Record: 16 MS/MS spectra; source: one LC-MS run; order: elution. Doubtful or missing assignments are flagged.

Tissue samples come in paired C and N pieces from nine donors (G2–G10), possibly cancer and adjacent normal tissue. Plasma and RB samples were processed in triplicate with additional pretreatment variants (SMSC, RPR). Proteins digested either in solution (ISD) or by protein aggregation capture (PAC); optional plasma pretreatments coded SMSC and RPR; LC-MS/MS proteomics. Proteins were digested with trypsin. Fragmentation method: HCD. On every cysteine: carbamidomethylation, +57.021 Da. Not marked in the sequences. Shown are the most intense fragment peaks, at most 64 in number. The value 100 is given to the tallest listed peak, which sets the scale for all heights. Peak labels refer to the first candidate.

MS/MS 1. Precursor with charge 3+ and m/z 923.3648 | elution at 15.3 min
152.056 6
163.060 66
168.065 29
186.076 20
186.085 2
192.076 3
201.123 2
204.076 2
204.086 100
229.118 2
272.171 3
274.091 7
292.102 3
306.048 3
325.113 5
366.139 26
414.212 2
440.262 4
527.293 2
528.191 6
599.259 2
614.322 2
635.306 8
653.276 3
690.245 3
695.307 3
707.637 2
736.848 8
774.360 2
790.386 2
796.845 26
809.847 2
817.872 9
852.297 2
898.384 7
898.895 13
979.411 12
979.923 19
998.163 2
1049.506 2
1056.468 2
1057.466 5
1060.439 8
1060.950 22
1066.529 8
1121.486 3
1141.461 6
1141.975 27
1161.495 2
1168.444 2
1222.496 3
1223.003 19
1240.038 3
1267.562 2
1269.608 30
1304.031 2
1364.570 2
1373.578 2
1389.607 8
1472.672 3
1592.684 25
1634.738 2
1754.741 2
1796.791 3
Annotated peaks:
m/z 168.065: HexNAc-2H2O oxonium
m/z 186.076: HexNAc-H2O oxonium
m/z 201.123: a2
m/z 204.086: HexNAc oxonium
m/z 229.118: b2
m/z 272.171: y2
m/z 366.139: HexHexNAc oxonium
m/z 440.262: y4
m/z 527.293: y5
m/z 528.191: Hex2HexNAc oxonium
m/z 599.259: Y2+++
m/z 614.322: y6
m/z 653.276: Y3+++
m/z 695.307: Y0++
m/z 774.360: y7
m/z 796.845: Y1++
m/z 898.384: Y2++
m/z 979.411: Y3++
m/z 1060.439: Y4++
m/z 1141.461: Y5++
m/z 1161.495: y11
m/z 1389.607: Y0
m/z 1592.684: Y1
Peptide matches:
1. VESGENCSSPAPR plus an N-glycan near 1378 Da; its composition is open | fairly confident, 90%
Observed mass: 2767.073 Da

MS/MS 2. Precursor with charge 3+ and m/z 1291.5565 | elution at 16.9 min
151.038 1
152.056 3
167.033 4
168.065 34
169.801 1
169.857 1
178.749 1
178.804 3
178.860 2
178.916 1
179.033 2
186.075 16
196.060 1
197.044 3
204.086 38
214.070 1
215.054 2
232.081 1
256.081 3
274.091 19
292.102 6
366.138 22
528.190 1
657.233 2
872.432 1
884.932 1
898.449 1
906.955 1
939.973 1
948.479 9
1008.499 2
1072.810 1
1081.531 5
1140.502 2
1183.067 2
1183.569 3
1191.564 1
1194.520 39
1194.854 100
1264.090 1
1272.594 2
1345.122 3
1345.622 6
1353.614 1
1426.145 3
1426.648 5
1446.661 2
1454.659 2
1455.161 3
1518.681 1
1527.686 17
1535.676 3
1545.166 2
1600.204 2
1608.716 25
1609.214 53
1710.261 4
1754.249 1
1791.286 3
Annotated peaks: none made
Peptide matches: none found
Observed mass: 3871.648 Da

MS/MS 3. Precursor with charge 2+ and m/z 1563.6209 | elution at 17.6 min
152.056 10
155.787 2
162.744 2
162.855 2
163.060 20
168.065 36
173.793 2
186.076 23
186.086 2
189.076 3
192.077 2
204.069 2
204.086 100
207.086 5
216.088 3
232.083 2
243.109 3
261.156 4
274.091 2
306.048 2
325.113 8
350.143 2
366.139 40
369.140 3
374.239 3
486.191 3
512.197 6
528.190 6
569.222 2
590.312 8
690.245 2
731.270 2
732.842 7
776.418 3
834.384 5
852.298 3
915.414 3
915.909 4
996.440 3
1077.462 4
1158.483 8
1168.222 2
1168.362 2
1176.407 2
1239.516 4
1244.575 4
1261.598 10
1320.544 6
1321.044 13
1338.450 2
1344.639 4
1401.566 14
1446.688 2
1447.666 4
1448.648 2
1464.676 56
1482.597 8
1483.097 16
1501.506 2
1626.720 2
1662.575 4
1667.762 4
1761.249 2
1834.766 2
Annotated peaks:
m/z 168.065: HexNAc-2H2O oxonium
m/z 186.076: HexNAc-H2O oxonium
m/z 204.086: HexNAc oxonium
m/z 243.109: b2
m/z 261.156: y3
m/z 366.139: HexHexNAc oxonium
m/z 374.239: y4
m/z 486.191: b4
m/z 528.190: Hex2HexNAc oxonium
m/z 590.312: y6
m/z 732.842: Y1++
m/z 776.418: y8
m/z 834.384: Y2++
m/z 915.414: Y3++
m/z 915.909: Y3++ 13C
m/z 996.440: Y4++
m/z 1077.462: Y5++
m/z 1261.598: Y0
m/z 1464.676: Y1
m/z 1667.762: Y2
Peptide matches:
1. NQNESVSEIGGK with an N-glycan of about 1865 Da, composition not settled | fairly confident, 90%
Observed mass: 3125.227 Da

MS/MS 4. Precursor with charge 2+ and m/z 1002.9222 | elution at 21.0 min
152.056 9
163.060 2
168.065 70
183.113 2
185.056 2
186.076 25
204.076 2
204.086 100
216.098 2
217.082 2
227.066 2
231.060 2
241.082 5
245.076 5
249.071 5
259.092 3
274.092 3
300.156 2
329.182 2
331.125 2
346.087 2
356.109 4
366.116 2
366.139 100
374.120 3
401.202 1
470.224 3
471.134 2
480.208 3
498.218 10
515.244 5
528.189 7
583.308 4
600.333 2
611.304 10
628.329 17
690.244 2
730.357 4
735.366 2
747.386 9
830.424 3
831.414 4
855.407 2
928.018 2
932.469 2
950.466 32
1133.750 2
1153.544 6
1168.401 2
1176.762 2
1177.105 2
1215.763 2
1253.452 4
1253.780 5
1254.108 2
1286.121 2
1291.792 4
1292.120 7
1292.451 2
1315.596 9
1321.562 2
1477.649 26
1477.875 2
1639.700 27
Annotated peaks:
m/z 168.065: HexNAc-2H2O oxonium
m/z 186.076: HexNAc-H2O oxonium
m/z 204.086: HexNAc oxonium
m/z 217.082: int(SE)
m/z 331.125: int(SEN)
m/z 366.139: HexHexNAc oxonium
m/z 401.202: b4
m/z 498.218: b5-NH3
m/z 515.244: b5
m/z 528.189: Hex2HexNAc oxonium
m/z 950.466: Y0
m/z 1153.544: Y1
Peptide matches:
1. LASEN[Glycan:HexNAc2Hex4]ASMK | fairly confident, 90%
Chemical formula: C78H133N13O45S; Error: +3.0 ppm; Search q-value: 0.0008; Observed mass: 2003.830 Da

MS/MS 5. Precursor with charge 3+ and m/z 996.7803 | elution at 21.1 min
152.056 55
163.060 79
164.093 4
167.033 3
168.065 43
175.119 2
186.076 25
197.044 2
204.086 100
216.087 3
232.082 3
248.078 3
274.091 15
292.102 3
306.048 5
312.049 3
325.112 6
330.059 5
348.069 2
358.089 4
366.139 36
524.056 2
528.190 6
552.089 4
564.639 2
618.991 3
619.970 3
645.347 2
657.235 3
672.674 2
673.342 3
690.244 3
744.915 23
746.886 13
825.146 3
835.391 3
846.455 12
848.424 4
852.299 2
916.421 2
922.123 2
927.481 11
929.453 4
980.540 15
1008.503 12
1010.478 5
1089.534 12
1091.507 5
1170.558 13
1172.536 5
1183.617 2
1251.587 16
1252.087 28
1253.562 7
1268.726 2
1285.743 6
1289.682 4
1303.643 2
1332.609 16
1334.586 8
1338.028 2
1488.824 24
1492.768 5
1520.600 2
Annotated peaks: none made
Peptide matches: unassigned
Observed mass: 2987.319 Da

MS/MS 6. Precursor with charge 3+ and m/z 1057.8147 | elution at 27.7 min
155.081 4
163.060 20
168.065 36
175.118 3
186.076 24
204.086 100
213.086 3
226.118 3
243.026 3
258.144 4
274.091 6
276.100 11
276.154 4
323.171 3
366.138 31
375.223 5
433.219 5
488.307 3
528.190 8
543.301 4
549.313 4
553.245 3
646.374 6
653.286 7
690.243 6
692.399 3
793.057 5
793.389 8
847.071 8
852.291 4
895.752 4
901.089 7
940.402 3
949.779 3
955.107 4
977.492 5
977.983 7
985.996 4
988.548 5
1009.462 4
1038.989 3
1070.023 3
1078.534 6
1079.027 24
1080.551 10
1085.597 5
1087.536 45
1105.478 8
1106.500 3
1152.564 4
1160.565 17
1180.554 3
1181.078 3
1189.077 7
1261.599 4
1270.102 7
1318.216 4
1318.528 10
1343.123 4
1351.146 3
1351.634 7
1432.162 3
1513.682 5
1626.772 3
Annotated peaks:
m/z 168.065: HexNAc-2H2O oxonium
m/z 186.076: HexNAc-H2O oxonium
m/z 204.086: HexNAc oxonium
m/z 258.144: y2-H2O
m/z 276.154: y2
m/z 366.138: HexHexNAc oxonium
m/z 375.223: y3
m/z 433.219: b4-NH3
m/z 488.307: y4
m/z 528.190: Hex2HexNAc oxonium
m/z 549.313: b5
m/z 646.374: y6
m/z 793.057: Y2+++
m/z 793.389: Y2+++ 13C
m/z 847.071: Y3+++
m/z 901.089: Y4+++
m/z 955.107: Y5+++
m/z 985.996: Y0++
m/z 1078.534: b10-H2O
m/z 1087.536: Y1++
m/z 1160.565: Y1+Fuc++
m/z 1189.077: Y2++
m/z 1270.102: Y3++
m/z 1432.162: Y5++
Peptide matches:
1. QAIHVGNQTFNDGTIVEK, glycosylated (about 1200 Da of glycan, composition uncertain) | fairly confident, 90%
Observed mass: 3170.422 Da

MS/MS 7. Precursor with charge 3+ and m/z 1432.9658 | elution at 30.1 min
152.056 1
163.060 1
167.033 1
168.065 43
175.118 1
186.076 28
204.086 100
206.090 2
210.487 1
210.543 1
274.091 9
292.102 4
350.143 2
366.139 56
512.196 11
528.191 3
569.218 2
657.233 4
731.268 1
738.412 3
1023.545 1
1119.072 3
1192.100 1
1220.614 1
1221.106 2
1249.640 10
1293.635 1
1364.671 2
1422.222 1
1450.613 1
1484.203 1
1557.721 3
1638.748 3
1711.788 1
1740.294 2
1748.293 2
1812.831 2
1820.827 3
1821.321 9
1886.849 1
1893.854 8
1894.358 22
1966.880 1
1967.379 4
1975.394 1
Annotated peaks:
m/z 168.065: HexNAc-2H2O oxonium
m/z 175.118: y1
m/z 186.076: HexNAc-H2O oxonium
m/z 204.086: HexNAc oxonium
m/z 274.091: NeuAc-H2O oxonium
m/z 292.102: NeuAc oxonium
m/z 366.139: HexHexNAc oxonium
m/z 512.196: HexHexNAcFuc oxonium
m/z 528.191: Hex2HexNAc oxonium
m/z 657.233: HexHexNAcNeuAc oxonium
m/z 738.412: y6
m/z 1023.545: y9
m/z 1119.072: Y1++
m/z 1192.100: Y1+Fuc++
m/z 1220.614: Y2++
m/z 1221.106: Y2++ 13C
m/z 1249.640: y11
m/z 1293.635: Y2+Fuc++
m/z 1364.671: y12
Peptide matches:
1. VGN[Glycan:HexNAc5Hex5Fuc1NeuAc1]VTAKDPEGLDISYSLR | fairly confident, 90%
Chemical formula: C175H286N30O93; Error: +4.3 ppm; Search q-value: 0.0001; Observed mass: 4295.876 Da

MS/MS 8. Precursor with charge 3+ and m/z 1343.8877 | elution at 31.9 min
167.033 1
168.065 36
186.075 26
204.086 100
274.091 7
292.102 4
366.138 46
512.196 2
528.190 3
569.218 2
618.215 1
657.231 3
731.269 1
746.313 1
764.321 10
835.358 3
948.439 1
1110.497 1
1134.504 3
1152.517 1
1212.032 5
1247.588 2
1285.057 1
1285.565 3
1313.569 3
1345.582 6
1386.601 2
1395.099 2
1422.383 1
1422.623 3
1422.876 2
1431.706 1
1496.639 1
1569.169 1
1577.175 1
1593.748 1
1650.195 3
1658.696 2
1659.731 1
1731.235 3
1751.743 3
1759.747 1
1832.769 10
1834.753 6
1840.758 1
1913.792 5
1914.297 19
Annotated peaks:
m/z 168.065: HexNAc-2H2O oxonium
m/z 186.075: HexNAc-H2O oxonium
m/z 204.086: HexNAc oxonium
m/z 292.102: b3-H2O
m/z 366.138: HexHexNAc oxonium
m/z 512.196: HexHexNAcFuc oxonium
m/z 528.190: Hex2HexNAc oxonium
m/z 618.215: int(PCGSTD)
m/z 746.313: y7-H2O
m/z 764.321: y7
m/z 835.358: y8
m/z 948.439: y9
m/z 1110.497: Y0++
m/z 1134.504: y11
m/z 1212.032: Y1++
m/z 1247.588: y12
m/z 1285.057: Y1+Fuc++
m/z 1285.565: Y1+Fuc++ 13C
m/z 1313.569: Y2++
m/z 1386.601: Y2+Fuc++
m/z 1431.706: y14
m/z 1840.758: b18-NH3
Peptide matches:
1. GDHNDSYALLGELAPCGSTDK carrying about 1810 Da of N-glycan of unsettled composition | fairly confident, 90%
Observed mass: 4028.641 Da

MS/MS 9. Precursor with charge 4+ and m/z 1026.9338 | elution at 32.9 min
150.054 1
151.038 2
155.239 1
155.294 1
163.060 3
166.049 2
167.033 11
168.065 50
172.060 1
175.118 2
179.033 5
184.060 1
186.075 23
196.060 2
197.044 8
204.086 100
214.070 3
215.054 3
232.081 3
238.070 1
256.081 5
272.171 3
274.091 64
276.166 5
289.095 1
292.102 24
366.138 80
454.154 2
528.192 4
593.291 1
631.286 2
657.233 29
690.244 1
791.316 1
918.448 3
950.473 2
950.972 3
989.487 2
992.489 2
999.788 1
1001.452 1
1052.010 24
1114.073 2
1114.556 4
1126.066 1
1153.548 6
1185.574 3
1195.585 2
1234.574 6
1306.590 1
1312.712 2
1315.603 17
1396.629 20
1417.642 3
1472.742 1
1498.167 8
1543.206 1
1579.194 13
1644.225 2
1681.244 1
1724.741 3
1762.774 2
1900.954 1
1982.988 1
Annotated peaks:
m/z 168.065: HexNAc-2H2O oxonium
m/z 175.118: y1
m/z 186.075: HexNAc-H2O oxonium
m/z 204.086: HexNAc oxonium
m/z 274.091: NeuAc-H2O oxonium
m/z 276.166: y2
m/z 289.095: int(CQ)
m/z 292.102: NeuAc oxonium
m/z 366.138: HexHexNAc oxonium
m/z 528.192: Hex2HexNAc oxonium
m/z 593.291: b10++
m/z 631.286: b5
m/z 657.233: HexHexNAcNeuAc oxonium
m/z 791.316: b6
m/z 950.473: Y0++
m/z 950.972: Y0++ 13C
m/z 1001.452: b8
m/z 1052.010: Y1++
m/z 1153.548: Y2++
m/z 1185.574: b10
m/z 1234.574: Y3++
m/z 1315.603: Y4++
m/z 1396.629: Y5++
Peptide matches:
1. KVCQDCPLLAPLN[Glycan:HexNAc4Hex5NeuAc2]DTR | fairly confident, 90%
Chemical formula: C163H270N30O87S2; Error: -0.1 ppm; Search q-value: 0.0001; Observed mass: 4103.706 Da

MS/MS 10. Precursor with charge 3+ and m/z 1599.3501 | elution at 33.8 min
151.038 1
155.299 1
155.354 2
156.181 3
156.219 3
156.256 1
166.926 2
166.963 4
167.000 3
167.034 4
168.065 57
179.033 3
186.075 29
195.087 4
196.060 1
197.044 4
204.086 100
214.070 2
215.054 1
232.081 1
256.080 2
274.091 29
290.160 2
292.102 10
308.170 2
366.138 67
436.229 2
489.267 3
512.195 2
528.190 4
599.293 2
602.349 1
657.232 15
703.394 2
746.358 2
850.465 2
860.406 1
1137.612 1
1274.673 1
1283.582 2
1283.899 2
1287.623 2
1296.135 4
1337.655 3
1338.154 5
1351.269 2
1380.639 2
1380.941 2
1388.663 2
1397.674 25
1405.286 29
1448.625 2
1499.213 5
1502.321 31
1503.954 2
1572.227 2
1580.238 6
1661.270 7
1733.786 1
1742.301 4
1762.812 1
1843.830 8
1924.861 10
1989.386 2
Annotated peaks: none made
Peptide matches: no confident match
Observed mass: 4795.028 Da

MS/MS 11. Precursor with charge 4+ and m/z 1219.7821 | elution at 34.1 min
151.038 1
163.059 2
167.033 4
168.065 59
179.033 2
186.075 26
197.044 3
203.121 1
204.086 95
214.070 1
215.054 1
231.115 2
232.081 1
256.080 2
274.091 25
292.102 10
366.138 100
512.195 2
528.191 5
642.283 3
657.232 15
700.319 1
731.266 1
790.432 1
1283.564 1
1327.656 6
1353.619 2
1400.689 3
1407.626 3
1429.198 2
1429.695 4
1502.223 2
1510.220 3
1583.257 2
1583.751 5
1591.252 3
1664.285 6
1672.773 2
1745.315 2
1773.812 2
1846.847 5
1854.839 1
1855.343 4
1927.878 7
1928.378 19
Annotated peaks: none made
Peptide matches: no confident match
Observed mass: 4875.099 Da

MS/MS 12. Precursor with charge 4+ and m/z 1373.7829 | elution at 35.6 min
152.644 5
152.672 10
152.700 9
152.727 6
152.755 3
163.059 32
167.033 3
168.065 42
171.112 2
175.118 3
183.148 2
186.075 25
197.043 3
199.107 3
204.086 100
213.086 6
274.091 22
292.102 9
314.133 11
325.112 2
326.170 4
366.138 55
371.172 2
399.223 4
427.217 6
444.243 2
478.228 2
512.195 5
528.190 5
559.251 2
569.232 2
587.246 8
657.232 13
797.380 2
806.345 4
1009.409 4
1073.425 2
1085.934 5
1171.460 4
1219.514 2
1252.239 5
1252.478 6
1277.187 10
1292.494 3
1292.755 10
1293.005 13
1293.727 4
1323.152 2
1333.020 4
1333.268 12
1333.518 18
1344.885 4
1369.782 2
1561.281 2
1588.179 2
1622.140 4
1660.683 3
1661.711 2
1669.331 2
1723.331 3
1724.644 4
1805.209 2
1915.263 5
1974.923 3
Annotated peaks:
m/z 168.065: HexNAc-2H2O oxonium
m/z 171.112: a2
m/z 175.118: y1
m/z 186.075: HexNAc-H2O oxonium
m/z 199.107: b2
m/z 204.086: HexNAc oxonium
m/z 213.086: int(PD)
m/z 314.133: b3
m/z 326.170: int(PDL)
m/z 366.138: HexHexNAc oxonium
m/z 371.172: int(LCP)
m/z 399.223: a4
m/z 427.217: b4
m/z 528.190: Hex2HexNAc oxonium
m/z 559.251: a5
m/z 569.232: b5-H2O
m/z 587.246: b5
m/z 797.380: b7
m/z 1219.514: b10
m/z 1277.187: Y1+++
m/z 1344.885: Y2+++
m/z 1915.263: Y1++
Peptide matches:
1. TPDLCPIFCDYYNPPHECEWHYEPCGNR plus an N-glycan near 1865 Da; its composition is open, taking the precursor as the M+1 isotope peak | fairly confident, 90%
Observed mass: 5491.102 Da

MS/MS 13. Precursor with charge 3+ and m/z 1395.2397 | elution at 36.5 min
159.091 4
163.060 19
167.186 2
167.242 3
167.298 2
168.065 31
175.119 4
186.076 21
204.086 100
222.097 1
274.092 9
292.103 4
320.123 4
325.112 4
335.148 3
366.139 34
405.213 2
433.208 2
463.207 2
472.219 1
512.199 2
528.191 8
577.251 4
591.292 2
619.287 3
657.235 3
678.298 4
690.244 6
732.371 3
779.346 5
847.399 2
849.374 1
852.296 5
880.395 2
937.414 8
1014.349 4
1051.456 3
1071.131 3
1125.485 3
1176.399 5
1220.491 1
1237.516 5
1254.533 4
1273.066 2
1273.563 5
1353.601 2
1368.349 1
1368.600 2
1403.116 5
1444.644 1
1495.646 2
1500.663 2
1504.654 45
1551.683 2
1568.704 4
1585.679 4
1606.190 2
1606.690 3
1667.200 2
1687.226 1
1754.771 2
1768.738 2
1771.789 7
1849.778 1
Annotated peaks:
m/z 159.091: imm(W)
m/z 168.065: HexNAc-2H2O oxonium
m/z 175.119: y1
m/z 186.076: HexNAc-H2O oxonium
m/z 204.086: HexNAc oxonium
m/z 320.123: b3
m/z 335.148: y2
m/z 366.139: HexHexNAc oxonium
m/z 405.213: a4
m/z 433.208: b4
m/z 463.207: y3
m/z 472.219: int(DGLW)
m/z 528.191: Hex2HexNAc oxonium
m/z 577.251: y4
m/z 591.292: a5
m/z 619.287: b5
m/z 678.298: y5
m/z 732.371: b6
m/z 779.346: y6
m/z 847.399: b7
m/z 849.374: y15++
m/z 880.395: y7
m/z 937.414: y8
m/z 1051.456: y9
m/z 1071.131: Y2+++
m/z 1220.491: b10-NH3
m/z 1237.516: b10
m/z 1403.116: Y0++
m/z 1444.644: b13-CH4SO
m/z 1504.654: Y1++
m/z 1551.683: y14-NH3
m/z 1568.704: y14
m/z 1606.190: Y2++
m/z 1606.690: Y2++ 13C
m/z 1687.226: Y3++
m/z 1754.771: b15
Peptide matches:
1. FDGLWIDM[Oxidation]NEPSSFVNGTTTNQCR carrying about 1378 Da of N-glycan of unsettled composition | fairly confident, 90%
Observed mass: 4182.697 Da

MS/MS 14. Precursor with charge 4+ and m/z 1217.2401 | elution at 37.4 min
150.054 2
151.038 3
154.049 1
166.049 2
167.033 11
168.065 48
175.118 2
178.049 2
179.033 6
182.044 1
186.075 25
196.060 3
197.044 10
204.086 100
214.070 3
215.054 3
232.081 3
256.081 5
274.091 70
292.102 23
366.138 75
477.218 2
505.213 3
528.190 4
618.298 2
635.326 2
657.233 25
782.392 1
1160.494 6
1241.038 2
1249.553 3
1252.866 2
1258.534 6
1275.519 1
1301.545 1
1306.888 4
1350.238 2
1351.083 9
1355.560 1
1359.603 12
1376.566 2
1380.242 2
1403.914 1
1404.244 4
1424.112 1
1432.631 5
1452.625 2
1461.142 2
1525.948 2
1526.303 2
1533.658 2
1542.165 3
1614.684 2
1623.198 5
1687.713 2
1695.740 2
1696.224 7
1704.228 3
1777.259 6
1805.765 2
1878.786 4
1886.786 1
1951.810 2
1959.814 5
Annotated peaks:
m/z 168.065: HexNAc-2H2O oxonium
m/z 175.118: y1
m/z 186.075: HexNAc-H2O oxonium
m/z 204.086: HexNAc oxonium
m/z 274.091: NeuAc-H2O oxonium
m/z 292.102: NeuAc oxonium
m/z 366.138: HexHexNAc oxonium
m/z 505.213: b4-NH3
m/z 528.190: Hex2HexNAc oxonium
m/z 618.298: b5-NH3
m/z 635.326: b5
m/z 657.233: HexHexNAcNeuAc oxonium
m/z 782.392: b6
m/z 1160.494: y9
m/z 1275.519: y10
m/z 1359.603: Y1++
m/z 1376.566: y11
m/z 1432.631: Y1+Fuc++
m/z 1461.142: Y2++
m/z 1542.165: Y3++
m/z 1623.198: Y4++
m/z 1704.228: Y5++
Peptide matches:
1. QQQHLFGSNVTDCSGNFCLFR + an N-glycan of composition HexNAc4Hex5Fuc1NeuAc2 (+2350.830 Da) (site open) | fairly confident, 90%
Observed mass: 4864.931 Da

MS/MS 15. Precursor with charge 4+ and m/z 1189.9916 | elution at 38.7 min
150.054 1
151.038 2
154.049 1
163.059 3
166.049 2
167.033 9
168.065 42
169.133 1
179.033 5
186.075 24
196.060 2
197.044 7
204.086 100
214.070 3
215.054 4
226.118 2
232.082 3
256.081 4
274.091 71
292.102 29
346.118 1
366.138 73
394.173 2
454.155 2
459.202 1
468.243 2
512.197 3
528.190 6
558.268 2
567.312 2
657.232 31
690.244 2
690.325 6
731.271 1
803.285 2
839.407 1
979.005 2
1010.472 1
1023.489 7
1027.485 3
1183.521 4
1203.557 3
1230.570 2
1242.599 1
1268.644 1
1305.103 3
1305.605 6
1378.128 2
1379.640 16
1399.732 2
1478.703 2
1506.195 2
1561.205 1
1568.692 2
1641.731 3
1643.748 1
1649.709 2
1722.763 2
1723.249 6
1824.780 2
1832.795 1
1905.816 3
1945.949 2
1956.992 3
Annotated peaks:
m/z 168.065: HexNAc-2H2O oxonium
m/z 186.075: HexNAc-H2O oxonium
m/z 204.086: HexNAc oxonium
m/z 226.118: int(PQ)
m/z 274.091: NeuAc-H2O oxonium
m/z 292.102: NeuAc oxonium
m/z 366.138: HexHexNAc oxonium
m/z 394.173: y3
m/z 468.243: int(PQLE)
m/z 512.197: HexHexNAcFuc oxonium
m/z 528.190: Hex2HexNAc oxonium
m/z 567.312: int(PQLEV)
m/z 657.232: HexHexNAcNeuAc oxonium
m/z 690.325: y12++
m/z 839.407: y7
m/z 1023.489: y9
m/z 1027.485: b9
m/z 1183.521: y10
m/z 1203.557: Y0++
m/z 1305.103: Y1++
m/z 1305.605: Y1++ 13C
m/z 1378.128: Y1+Fuc++
m/z 1379.640: y12
m/z 1478.703: y13
m/z 1568.692: Y4++
m/z 1649.709: Y5++
m/z 1945.949: y17
Peptide matches:
1. N[Glycan:HexNAc4Hex5Fuc1NeuAc2]VSCPQLEVPVCPSGFQLSCK | fairly confident, 90%
Chemical formula: C192H310N34O98S3; Error: -2.3 ppm; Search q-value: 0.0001; Observed mass: 4755.937 Da

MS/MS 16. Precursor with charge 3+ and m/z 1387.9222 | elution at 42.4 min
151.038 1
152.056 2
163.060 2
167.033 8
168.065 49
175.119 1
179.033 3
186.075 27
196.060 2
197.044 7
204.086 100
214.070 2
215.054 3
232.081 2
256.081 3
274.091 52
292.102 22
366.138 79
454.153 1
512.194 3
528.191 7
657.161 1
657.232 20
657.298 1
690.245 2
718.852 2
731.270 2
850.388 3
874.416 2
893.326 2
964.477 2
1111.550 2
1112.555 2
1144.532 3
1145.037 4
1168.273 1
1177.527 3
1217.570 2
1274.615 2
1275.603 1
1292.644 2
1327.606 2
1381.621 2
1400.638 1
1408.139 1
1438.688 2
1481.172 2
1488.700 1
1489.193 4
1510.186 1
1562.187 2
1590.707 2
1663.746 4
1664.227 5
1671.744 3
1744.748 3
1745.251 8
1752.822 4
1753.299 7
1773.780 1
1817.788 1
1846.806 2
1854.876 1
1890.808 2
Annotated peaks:
m/z 168.065: HexNAc-2H2O oxonium
m/z 175.119: y1
m/z 186.075: HexNAc-H2O oxonium
m/z 204.086: HexNAc oxonium
m/z 366.138: HexHexNAc oxonium
m/z 512.194: HexHexNAcFuc oxonium
m/z 528.191: Hex2HexNAc oxonium
m/z 964.477: b9
m/z 1111.550: b10
m/z 1112.555: b10 13C
m/z 1144.532: Y1++
m/z 1145.037: Y1++ 13C
m/z 1217.570: Y1+Fuc++
m/z 1408.139: Y4++
m/z 1438.688: b13
Peptide matches:
1. LDAFFALEGFPTEPNSSSR plus an N-glycan near 2077 Da; its composition is open | fairly confident, 90%
Observed mass: 4160.745 Da